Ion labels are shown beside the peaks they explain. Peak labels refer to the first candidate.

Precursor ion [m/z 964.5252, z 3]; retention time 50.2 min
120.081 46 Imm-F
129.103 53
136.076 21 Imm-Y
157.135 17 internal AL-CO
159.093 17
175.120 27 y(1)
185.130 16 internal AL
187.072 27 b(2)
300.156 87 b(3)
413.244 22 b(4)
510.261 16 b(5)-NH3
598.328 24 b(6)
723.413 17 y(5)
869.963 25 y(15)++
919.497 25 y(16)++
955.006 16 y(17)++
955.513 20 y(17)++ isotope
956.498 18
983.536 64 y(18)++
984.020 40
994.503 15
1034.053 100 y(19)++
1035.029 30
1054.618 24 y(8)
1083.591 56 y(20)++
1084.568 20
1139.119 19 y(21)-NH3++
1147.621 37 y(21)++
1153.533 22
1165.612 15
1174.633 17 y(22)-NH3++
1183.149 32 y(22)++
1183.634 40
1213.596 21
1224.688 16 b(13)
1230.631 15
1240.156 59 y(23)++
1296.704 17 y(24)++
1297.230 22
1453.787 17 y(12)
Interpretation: DALLNAQVTGAVADVNDAVAFIKEYKR, 0.99
Mods: none; Precursor error: +12.1 ppm; Intensity explained: 72%; Backbone bonds with an ion: 16 of 26; From protein: HD domain protein (DVU_2903, Q727F2); Location: 412-438; Observed mass: 2890.554 Da; Order not fixed by the main ion series: D1-A2, D14-V15, N16-V19, A20-I22, K23-K26

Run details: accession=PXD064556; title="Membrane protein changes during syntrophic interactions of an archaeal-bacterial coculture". Species listed for the study: Nitratidesulfovibrio vulgaris str. Hildenborough and Methanococcus maripaludis S2. Recorded for this sample: material: whole cells; medium: CCMA medium, anaerobic, 37 °C; time: stationary phase. Proteins were digested with trypsin. The instrument was Orbitrap Exploris 480, and the fragmentation method was HCD.